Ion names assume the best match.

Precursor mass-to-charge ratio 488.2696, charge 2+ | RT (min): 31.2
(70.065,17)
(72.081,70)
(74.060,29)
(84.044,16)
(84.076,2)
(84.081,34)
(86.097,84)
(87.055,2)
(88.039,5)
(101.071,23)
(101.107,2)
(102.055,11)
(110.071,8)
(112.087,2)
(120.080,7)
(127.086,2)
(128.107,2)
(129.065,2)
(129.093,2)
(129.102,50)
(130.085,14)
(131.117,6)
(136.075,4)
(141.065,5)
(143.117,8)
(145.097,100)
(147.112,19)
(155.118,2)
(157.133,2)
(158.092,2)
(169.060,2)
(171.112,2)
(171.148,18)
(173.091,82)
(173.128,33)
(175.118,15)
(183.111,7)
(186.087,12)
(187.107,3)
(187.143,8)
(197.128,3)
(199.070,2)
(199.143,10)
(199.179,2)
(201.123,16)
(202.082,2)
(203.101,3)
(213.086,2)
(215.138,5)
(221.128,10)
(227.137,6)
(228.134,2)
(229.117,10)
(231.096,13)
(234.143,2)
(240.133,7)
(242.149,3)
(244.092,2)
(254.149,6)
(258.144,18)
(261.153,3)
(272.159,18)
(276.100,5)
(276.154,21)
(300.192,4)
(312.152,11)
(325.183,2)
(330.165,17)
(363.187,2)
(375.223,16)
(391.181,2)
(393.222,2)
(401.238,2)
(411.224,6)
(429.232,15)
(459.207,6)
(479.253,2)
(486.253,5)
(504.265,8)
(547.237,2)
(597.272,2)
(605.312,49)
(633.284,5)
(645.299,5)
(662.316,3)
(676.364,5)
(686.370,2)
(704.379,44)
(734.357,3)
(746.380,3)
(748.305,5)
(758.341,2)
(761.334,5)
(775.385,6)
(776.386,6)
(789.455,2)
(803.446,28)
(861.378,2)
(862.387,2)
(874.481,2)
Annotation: [(147.11, "y1"), (276.15, "y2"), (375.22, "y3"), (504.27, "y4"), (605.31, "y5"), (704.38, "y6"), (803.45, "y7"), (874.48, "y8"), (173.09, "b2"), (272.16, "b3"), (129.10, "y1-H2O"), (130.09, "y1-NH3"), (258.14, "y2-H2O"), (486.25, "y4-H2O"), (686.37, "y6-H2O"), (393.22, "y7-H2O++"), (429.23, "y8-NH3++"), (254.15, "b3-H2O"), (74.06, "a1"), (145.10, "a2"), (143.12, "internal-AV-CO"), (171.11, "internal-AV"), (171.15, "internal-VV-CO"), (173.13, "internal-VT-CO"), (183.11, "internal-VT-H2O"), (199.14, "internal-VV"), (201.12, "internal-VT"), (203.10, "internal-TE-CO"), (213.09, "internal-TE-H2O"), (229.12, "internal-EV"), (231.10, "internal-TE"), (300.19, "internal-VVT"), (312.15, "internal-VTE-H2O"), (330.17, "internal-VTE"), (459.21, "internal-TEVE"), (72.08, "V immonium"), (84.04, "E-H2O immonium"), (84.08, "K-NH3 immonium"), (101.11, "K immonium"), (102.06, "E immonium")]
Proposed sequence: TAVVTEVEK
Chance of being right: 99%
Elemental formula: C42H74N10O16 | Theoretical neutral mass: 974.5284 Da | Precursor error: -3.9 ppm | Intensity explained: 70% | Cleavages seen: 8 of 8 | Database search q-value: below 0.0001 | Measured neutral mass: 974.525 Da | Order not fixed by the main ion series: none

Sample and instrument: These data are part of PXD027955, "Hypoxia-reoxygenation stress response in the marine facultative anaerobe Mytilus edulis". The sample was prepared from Mytilus edulis. Experimental condition: material: digestive gland mitochondria; extract: phosphoprotein enrichment; treatment: normoxic control. The digestion used trypsin. Instrument: Q Exactive.